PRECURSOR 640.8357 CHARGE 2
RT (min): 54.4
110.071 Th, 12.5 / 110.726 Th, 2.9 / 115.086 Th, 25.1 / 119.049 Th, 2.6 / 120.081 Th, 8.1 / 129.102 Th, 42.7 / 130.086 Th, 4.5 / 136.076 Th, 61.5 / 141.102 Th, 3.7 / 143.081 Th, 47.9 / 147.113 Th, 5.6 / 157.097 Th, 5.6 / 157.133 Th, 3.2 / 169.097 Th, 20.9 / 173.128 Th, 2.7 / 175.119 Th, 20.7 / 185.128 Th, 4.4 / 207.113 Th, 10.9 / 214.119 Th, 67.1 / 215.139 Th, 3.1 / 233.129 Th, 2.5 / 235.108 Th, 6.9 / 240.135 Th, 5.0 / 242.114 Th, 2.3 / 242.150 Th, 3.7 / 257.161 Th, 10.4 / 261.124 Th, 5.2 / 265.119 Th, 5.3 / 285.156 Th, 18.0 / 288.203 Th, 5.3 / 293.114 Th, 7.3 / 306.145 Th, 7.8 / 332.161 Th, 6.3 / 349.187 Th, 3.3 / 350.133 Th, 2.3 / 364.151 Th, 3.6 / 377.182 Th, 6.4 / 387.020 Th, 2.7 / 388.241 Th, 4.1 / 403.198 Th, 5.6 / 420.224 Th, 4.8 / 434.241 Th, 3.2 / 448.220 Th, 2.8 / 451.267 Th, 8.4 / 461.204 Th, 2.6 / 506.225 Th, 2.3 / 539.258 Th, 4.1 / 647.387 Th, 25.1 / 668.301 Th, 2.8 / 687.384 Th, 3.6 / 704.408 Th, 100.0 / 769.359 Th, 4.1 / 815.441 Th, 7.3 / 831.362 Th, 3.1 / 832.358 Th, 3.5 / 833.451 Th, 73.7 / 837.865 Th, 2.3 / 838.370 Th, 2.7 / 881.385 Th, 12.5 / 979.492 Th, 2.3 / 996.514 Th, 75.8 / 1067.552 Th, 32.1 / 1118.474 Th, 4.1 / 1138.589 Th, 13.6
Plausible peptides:
#1 AAAAYEGPVYIR | 0.99
Modifications: none | Theoretical neutral mass: 1279.6561 Da | Precursor error: +0.6 ppm | Share of listed intensity explained: 76% | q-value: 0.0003 | Order taken from the database: P8-V9
Annotated peaks: {"115.09": "a(2)", "136.08": "imm. Y", "143.08": "b(2)", "175.12": "y(1)", "207.11": "AY-CO internal", "214.12": "b(3)", "235.11": "AY internal", "257.16": "a(4)", "265.12": "YE-CO internal", "285.16": "b(4)", "288.20": "y(2)", "293.11": "YE internal", "306.15": "AAY internal", "350.13": "YEG internal", "364.15": "AYE internal", "377.18": "AAAY internal", "420.22": "a(5)", "434.24": "y(3)-NH3", "448.22": "b(5)", "451.27": "y(3)", "647.39": "y(5)", "687.38": "y(6)-NH3", "704.41": "y(6)", "815.44": "y(7)-H2O", "833.45": "y(7)", "979.49": "y(8)-NH3", "996.51": "y(8)", "1067.55": "y(9)", "1138.59": "y(10)"}

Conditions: Digest: trypsin. Fragmentation: HCD; instrument: Orbitrap Exploris 480.